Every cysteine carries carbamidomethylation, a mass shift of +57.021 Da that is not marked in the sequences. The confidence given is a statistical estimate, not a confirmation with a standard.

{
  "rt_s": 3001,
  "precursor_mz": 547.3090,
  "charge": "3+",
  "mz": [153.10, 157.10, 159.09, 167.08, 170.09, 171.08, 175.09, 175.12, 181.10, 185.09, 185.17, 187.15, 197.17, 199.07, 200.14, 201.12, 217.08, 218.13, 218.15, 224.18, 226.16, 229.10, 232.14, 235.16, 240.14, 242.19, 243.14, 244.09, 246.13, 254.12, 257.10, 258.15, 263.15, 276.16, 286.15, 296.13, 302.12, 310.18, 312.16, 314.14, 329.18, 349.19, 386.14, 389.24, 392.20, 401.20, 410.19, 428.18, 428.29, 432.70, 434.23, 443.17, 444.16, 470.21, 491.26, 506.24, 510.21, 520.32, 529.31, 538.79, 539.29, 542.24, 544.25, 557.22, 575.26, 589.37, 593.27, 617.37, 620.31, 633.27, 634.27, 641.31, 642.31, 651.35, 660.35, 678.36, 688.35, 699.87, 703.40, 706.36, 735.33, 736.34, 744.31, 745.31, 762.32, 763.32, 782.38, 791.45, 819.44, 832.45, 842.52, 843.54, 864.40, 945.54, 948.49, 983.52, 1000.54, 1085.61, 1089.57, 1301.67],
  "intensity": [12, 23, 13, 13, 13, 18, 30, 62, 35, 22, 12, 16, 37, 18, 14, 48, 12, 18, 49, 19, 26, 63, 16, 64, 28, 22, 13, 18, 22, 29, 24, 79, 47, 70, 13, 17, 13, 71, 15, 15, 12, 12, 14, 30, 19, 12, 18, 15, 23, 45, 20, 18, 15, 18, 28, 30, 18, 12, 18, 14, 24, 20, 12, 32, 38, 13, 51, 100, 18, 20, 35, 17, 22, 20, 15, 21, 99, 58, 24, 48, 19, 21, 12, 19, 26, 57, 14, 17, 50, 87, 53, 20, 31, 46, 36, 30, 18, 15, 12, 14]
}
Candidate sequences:
- KLPSENEPKPPLYK	90%
PTMs: none; Chemical formula: C76H122N18O22; Calculated monoisotopic mass: 1638.8981 Da; Precursor mass error: +4.3 ppm; Matched intensity: 14%; Cleavages seen: 7 of 13; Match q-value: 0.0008; Source protein: 60S ribosomal protein L18a (RpL18A, Q5UAS0); Precursor neutral mass: 1638.905 Da
Marked peaks:
- y(2), 310.18
- y(4), 520.32
- y(5), 617.37
- y(7), 842.52
- y(9), 1085.61
- y(11), 1301.67
- y(11) 2+, 651.35
- y(12) 2+, 699.87
- b(2), 242.19
- b(2)-H2O, 224.18

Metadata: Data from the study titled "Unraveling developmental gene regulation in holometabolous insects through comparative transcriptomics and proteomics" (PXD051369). Taxon: Bombyx mori. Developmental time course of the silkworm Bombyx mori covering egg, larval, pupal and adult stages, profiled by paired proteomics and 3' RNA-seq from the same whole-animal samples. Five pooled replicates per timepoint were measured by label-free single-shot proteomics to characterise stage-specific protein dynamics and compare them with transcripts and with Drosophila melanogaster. Experimental condition: material: whole animal; time: egg, freshly laid (white); stage: egg. For digestion, trypsin was used. For these measurements the instrument was Orbitrap Exploris 480 and fragmentation was done by HCD.